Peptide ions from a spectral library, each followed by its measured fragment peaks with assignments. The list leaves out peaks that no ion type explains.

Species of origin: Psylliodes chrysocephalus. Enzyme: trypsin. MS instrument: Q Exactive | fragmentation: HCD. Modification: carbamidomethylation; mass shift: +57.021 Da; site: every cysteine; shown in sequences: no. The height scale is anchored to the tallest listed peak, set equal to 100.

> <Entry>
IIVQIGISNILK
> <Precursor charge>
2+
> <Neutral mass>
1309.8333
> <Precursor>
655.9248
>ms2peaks
101.07 = 10 = Imm-Q, 129.10 = 32 = y1-H2O, 130.09 = 5 = y1-NH3, 147.11 = 13 = y1
173.13 = 8 = internal IS-CO, 183.11 = 4 = internal IS-H2O, 185.16 = 6 = internal IV-CO, 199.18 = 98 = a2
200.14 = 6 = internal VQ-CO, 201.12 = 22 = internal IS, 202.08 = 3 = internal SN, 213.16 = 5 = internal IV
214.15 = 5 = internal QI-CO, 227.18 = 100 = b2, 228.13 = 49 = internal VQ, 242.15 = 5 = internal QI
242.19 = 7 = y2-H2O, 258.15 = 5 = internal GIS, 260.20 = 9 = y2, 315.17 = 5 = internal ISN
326.24 = 11 = b3, 341.22 = 17 = internal IVQ, 373.28 = 3 = y3, 426.31 = 4 = a4
428.25 = 3 = internal ISNI, 454.30 = 19 = b4, 487.32 = 5 = y4, 574.36 = 18 = y5
687.44 = 6 = y6, 727.43 = 4 = y7-NH3, 744.46 = 64 = y7, 857.55 = 46 = y8
968.58 = 16 = y9-NH3, 985.60 = 20 = y9, 1084.68 = 32 = y10
//
Probability correct: 99%

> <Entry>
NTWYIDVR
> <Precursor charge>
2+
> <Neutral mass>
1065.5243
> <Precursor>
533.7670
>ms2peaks
74.06 = 10 = Imm-T, 86.10 = 82 = Imm-L/I, 87.06 = 8 = a1, 88.04 = 8 = Imm-D
136.08 = 55 = Imm-Y, 158.09 = 5 = y1-NH3, 159.09 = 95 = Imm-W, 175.12 = 39 = y1
188.10 = 44 = a2, 198.09 = 7 = b2-H2O, 216.10 = 29 = b2, 260.14 = 8 = internal TW-CO
274.19 = 100 = y2, 288.13 = 7 = internal TW, 324.68 = 28 = y5-NH3(2+), 384.17 = 7 = b3-H2O
385.15 = 4 = b3-NH3, 389.21 = 11 = y3, 402.18 = 6 = b3, 417.71 = 9 = y6-NH3(2+)
502.30 = 19 = y4, 665.36 = 53 = y5, 678.33 = 5 = b5, 793.35 = 4 = b6
851.44 = 42 = y6
//
Probability correct: 90%

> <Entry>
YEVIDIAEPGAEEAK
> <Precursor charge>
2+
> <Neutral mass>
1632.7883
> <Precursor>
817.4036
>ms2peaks
129.10 = 15 = y1-H2O, 130.09 = 4 = y1-NH3, 136.08 = 22 = Imm-Y, 147.11 = 6 = y1
185.17 = 11 = internal VI-CO, 199.11 = 2 = internal EP-CO, 200.14 = 2 = y2-H2O, 201.12 = 7 = y2-NH3
213.16 = 6 = internal VI, 218.15 = 2 = y2, 226.12 = 2 = internal PGA, 227.10 = 4 = internal EP
229.12 = 8 = internal EV, 258.11 = 2 = internal GAE, 265.12 = 26 = a2, 293.11 = 100 = b2
300.16 = 1 = internal DIA, 328.19 = 12 = internal VID, 329.18 = 2 = y3-H2O, 342.20 = 3 = internal EVI
347.19 = 3 = y3, 355.16 = 5 = internal AEPG, 392.18 = 46 = b3, 429.20 = 3 = internal DIAE
457.23 = 2 = internal EVID, 476.23 = 5 = y4, 477.27 = 2 = a4, 484.20 = 6 = internal PGAEE
505.26 = 6 = b4, 547.27 = 2 = y5, 555.24 = 5 = internal PGAEEA, 602.29 = 2 = b5-H2O
604.29 = 5 = y6, 620.29 = 14 = b5, 683.33 = 4 = y7-H2O, 701.35 = 79 = y7
812.38 = 8 = y8-H2O, 830.39 = 12 = y8, 901.43 = 39 = y9, 1014.51 = 16 = y10
1129.54 = 38 = y11, 1242.62 = 19 = y12, 1341.69 = 8 = y13
//
Probability correct: 99%

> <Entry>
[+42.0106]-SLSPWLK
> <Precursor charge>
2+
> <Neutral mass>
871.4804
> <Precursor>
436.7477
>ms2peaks
70.07 = 14 = Imm-P, 84.08 = 2 = Imm-K-NH3, 86.10 = 100 = Imm-L/I, 102.06 = 10 = a1
129.10 = 4 = y1-H2O, 130.05 = 10 = b1, 130.09 = 6 = y1-NH3, 147.11 = 13 = y1
157.10 = 1 = internal SP-CO, 159.09 = 5 = Imm-W, 173.13 = 13 = internal LS-CO, 185.09 = 2 = internal SP
201.12 = 14 = internal LS, 225.12 = 29 = b2-H2O, 243.13 = 10 = b2, 256.14 = 5 = internal PW-CO
260.20 = 10 = y2, 272.17 = 11 = y4(2+), 284.14 = 13 = internal PW, 302.17 = 2 = a3
312.16 = 2 = b3-H2O, 315.69 = 3 = y5(2+), 330.17 = 2 = b3, 363.22 = 1 = y6-H2O(2+)
371.17 = 7 = internal SPW, 397.22 = 6 = internal PWL, 409.21 = 2 = b4-H2O, 427.74 = 2 = prec-H2O(2+)
446.28 = 6 = y3, 484.25 = 3 = internal LSPW, 543.33 = 30 = y4, 612.35 = 3 = y5-H2O
630.36 = 18 = y5, 743.44 = 2 = y6
//
Probability correct: 99%